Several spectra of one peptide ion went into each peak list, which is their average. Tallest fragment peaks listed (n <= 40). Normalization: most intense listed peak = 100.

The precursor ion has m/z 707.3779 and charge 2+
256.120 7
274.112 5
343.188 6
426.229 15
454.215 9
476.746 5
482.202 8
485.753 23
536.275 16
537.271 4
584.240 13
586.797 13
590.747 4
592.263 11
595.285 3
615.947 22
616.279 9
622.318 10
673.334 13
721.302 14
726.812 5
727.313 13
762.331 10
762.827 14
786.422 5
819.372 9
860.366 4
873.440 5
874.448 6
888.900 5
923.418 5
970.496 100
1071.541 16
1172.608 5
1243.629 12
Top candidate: AVATTPSLHFVDR - very strong, 99%
Theoretical neutral mass: 1412.7412 Da; Explained intensity: 60%; Cleavages seen: 8 of 12
Fragment annotation: b4 343.19, b5-H2O 426.23, y8-H2O²⁺ 476.75, y8²⁺ 485.75, y4 536.28, y4 13C 537.27, y10²⁺ 586.80, y11²⁺ 622.32, y5 673.33, y6 786.42, y7 873.44, y7 13C 874.45, y8 970.50, y9 1071.54, y10 1172.61, y11 1243.63

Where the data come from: The biological material was derived from Zea mays. Peptides were fragmented with CID.